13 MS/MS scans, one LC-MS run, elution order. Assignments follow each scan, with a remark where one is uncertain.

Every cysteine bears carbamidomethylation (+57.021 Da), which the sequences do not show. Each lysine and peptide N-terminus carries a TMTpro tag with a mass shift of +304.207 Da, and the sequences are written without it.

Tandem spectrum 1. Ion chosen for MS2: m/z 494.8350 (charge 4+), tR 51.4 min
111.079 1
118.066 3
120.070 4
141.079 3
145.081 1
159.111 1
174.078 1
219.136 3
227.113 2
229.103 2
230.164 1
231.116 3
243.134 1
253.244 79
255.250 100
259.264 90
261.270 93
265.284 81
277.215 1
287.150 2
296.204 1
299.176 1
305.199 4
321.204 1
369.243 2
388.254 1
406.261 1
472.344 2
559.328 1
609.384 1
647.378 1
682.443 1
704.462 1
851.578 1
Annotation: none
Call: not identified

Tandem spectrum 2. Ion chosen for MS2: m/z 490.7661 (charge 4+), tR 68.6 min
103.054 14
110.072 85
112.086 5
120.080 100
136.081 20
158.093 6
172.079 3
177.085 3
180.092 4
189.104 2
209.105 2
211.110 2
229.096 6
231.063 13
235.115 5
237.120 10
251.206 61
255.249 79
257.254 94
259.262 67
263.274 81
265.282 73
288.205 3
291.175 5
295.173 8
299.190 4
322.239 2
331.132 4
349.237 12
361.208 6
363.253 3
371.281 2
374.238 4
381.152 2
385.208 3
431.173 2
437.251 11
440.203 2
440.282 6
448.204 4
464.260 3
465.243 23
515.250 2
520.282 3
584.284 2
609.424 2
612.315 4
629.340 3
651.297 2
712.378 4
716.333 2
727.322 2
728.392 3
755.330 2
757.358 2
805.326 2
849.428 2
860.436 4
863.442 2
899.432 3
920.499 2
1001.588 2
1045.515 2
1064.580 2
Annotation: none
Call: unknown

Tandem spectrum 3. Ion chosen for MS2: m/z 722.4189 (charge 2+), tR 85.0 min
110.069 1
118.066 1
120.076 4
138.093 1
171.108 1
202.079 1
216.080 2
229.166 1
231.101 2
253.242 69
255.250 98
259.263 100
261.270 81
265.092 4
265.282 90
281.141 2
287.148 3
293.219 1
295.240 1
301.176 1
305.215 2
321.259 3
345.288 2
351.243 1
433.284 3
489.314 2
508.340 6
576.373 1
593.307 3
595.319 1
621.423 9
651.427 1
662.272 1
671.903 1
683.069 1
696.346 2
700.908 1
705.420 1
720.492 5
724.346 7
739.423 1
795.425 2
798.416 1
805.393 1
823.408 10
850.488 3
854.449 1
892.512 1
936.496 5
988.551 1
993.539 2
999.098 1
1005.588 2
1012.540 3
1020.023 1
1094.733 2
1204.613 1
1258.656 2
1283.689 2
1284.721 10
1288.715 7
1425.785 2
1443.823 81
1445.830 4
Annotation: none
Call: unassigned

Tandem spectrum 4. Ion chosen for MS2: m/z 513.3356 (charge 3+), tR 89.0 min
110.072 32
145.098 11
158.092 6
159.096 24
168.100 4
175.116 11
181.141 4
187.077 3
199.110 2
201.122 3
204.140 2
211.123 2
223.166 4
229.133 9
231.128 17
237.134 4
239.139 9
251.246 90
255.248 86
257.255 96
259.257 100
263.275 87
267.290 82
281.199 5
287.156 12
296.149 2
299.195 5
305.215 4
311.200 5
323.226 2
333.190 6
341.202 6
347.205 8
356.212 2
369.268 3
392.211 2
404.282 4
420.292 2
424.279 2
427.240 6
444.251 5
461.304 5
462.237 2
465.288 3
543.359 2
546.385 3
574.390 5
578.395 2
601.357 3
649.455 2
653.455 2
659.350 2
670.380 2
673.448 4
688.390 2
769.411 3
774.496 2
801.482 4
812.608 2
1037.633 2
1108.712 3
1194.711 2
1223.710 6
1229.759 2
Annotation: none
Call: no reliable match

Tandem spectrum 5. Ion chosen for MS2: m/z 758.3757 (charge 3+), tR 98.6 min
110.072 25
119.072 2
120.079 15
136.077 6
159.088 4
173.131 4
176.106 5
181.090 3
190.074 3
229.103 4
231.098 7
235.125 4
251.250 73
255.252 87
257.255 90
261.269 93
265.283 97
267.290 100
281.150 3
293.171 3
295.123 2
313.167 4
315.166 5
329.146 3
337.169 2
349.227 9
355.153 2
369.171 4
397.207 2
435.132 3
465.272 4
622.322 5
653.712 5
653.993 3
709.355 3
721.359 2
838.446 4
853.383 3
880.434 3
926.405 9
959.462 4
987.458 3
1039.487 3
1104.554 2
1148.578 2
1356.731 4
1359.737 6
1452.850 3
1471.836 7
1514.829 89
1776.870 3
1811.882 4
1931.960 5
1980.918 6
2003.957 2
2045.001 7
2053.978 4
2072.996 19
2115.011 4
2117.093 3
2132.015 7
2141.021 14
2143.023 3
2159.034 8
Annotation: none
Call: unassigned

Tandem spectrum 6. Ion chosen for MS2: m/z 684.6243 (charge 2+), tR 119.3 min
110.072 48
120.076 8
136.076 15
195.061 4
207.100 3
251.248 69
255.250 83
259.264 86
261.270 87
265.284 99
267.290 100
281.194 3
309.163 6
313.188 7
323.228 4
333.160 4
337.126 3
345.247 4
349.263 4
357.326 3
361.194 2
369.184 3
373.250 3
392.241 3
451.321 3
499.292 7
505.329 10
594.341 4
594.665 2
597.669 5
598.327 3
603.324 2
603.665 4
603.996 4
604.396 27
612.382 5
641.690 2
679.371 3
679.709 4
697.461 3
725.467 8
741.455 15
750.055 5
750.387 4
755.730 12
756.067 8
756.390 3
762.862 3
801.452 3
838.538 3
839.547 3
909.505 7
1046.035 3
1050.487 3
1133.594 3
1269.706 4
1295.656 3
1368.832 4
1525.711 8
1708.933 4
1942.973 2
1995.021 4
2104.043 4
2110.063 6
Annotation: none
Call: unknown

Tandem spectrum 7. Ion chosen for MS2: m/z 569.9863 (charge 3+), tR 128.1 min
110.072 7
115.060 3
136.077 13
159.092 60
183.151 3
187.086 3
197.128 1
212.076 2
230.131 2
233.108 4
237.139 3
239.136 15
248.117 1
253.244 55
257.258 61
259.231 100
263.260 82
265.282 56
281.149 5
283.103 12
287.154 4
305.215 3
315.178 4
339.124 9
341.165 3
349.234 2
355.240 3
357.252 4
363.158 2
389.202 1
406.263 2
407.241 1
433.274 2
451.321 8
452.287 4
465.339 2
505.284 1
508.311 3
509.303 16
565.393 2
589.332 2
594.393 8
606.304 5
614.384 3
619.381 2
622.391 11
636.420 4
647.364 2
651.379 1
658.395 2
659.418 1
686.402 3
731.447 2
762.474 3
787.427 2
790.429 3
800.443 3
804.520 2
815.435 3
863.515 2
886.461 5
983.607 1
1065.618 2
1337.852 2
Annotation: none
Call: no reliable match

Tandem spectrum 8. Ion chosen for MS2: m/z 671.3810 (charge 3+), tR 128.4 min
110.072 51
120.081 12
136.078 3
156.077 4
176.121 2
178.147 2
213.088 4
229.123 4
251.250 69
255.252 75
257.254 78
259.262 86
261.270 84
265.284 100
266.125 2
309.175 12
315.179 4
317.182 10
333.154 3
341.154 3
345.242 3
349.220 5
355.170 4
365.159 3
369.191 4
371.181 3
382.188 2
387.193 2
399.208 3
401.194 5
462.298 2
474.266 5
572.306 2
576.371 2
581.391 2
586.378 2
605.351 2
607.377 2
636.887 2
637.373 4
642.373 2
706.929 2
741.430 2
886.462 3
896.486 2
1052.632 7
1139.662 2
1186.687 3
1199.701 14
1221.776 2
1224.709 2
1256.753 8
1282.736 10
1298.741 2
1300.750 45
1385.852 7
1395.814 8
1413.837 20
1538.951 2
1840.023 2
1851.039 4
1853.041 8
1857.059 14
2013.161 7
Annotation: none
Call: no peptide assigned

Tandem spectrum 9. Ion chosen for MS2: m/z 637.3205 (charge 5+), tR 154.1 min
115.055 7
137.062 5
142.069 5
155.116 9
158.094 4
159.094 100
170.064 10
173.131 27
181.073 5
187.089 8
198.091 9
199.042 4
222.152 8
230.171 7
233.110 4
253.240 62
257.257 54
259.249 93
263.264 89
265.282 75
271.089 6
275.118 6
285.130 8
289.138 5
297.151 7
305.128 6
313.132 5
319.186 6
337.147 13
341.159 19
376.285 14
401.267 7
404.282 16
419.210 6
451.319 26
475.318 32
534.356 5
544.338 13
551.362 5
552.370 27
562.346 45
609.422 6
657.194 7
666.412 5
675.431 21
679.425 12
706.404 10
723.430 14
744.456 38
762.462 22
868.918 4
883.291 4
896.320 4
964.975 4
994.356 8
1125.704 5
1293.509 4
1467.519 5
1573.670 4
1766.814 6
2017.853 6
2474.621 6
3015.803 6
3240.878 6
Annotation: none
Call: unassigned

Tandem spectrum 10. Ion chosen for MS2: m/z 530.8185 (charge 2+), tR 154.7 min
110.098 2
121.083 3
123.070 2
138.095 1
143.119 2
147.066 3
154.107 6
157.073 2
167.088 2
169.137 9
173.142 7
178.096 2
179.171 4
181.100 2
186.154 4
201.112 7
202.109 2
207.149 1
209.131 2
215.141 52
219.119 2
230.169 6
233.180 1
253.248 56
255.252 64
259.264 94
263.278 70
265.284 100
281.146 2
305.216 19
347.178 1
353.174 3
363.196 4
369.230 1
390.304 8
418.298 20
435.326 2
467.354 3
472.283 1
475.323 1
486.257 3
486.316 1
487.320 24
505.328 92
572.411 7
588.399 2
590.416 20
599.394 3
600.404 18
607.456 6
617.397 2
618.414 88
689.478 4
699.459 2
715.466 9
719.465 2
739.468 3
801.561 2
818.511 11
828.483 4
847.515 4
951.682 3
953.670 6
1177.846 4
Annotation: y2 +PV at 215.141; b1 +L at 418.298; b2 +S at 505.328; b3 +L at 618.414; b4 +P at 715.466; b2-H2O at 487.320; b3-H2O at 600.404; a1 at 390.304; a3 at 590.416; tag ion at 305.216
Call: LSLPMPV
Assignment confidence: favoured

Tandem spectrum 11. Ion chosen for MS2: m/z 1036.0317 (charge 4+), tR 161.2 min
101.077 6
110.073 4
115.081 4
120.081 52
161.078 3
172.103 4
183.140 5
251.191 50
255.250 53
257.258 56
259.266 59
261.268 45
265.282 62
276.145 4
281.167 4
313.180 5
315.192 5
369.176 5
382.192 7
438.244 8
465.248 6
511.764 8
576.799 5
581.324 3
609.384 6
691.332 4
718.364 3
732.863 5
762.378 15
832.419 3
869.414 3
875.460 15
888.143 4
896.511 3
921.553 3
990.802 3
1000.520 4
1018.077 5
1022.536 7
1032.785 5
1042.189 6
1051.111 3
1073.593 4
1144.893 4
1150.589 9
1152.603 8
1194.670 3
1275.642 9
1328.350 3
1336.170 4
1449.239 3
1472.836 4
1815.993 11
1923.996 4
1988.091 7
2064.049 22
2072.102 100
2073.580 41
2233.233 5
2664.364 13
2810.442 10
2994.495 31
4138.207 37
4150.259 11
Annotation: none
Call: not identified

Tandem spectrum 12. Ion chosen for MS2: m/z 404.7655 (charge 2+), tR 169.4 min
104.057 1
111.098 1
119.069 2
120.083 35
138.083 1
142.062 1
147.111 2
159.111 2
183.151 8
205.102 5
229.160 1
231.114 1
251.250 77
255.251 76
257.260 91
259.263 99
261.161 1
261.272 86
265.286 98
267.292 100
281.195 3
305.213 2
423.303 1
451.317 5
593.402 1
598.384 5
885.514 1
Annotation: none
Call: unidentified

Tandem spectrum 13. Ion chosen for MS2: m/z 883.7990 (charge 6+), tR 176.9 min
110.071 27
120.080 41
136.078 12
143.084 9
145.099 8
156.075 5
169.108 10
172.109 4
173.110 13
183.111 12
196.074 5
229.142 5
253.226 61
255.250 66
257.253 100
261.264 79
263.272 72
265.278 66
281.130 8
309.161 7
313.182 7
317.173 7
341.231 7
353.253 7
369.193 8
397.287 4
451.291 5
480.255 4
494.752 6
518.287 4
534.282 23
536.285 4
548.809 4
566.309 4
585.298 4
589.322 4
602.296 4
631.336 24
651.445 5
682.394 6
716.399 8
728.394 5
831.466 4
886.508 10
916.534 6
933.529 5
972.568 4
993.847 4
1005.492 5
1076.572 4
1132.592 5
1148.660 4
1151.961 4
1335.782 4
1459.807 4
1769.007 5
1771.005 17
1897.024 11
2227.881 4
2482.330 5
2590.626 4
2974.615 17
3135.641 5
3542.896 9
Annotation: none
Call: no reliable match

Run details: The biological source of the sample is Cricetulus griseus. Sample conditions: run type: fraction series; strain: CHO-K1 GS; material: cells; extract: tryptic peptides, high pH reversed-phase fraction; fraction: fraction 4. Digestion was done with trypsin. For these measurements the instrument was timsTOF Pro.